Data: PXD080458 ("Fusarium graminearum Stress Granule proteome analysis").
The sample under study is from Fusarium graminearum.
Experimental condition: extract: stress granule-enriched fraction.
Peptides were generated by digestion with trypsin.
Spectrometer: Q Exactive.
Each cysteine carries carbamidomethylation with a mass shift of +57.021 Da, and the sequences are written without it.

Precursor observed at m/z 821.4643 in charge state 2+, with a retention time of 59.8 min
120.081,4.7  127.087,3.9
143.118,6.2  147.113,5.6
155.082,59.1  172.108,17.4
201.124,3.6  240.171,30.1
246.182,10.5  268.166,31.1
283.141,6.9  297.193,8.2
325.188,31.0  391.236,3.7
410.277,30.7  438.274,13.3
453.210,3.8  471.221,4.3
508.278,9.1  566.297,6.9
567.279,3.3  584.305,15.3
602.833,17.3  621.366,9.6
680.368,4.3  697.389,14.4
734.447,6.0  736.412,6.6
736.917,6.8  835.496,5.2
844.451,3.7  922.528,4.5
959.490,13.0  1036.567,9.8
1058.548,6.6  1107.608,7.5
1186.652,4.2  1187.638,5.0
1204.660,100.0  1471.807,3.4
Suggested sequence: GLPGIPANSTLIFDVK [high, 99%]
Elemental formula: C76H124N18O22
Calculated monoisotopic mass: 1640.9138 Da
Error: +0.2 ppm
Matched intensity: 85%
Species: Gibberella zeae
Peak identities: 147.113 y1 | 246.182 y2 | 508.278 y4 | 621.366 y5 | 734.447 y6 | 835.496 y7 | 922.528 y8 | 1036.567 y9 | 1107.608 y10 | 1204.660 y11 | 602.833 y11²⁺ | 1471.807 y14 | 736.412 y14²⁺ | 268.166 b3 | 325.188 b4 | 438.274 b5 | 1186.652 y11-H2O | 1187.638 y11-NH3 | 143.118 a2 | 240.171 a3 | 297.193 a4 | 410.277 a5 | 127.087 int PG-CO | 155.082 int PG | 283.141 int PAN | 471.221 int PANST | 584.305 int PANSTL | 120.081 Imm-F | 736.917 y14²⁺ iso1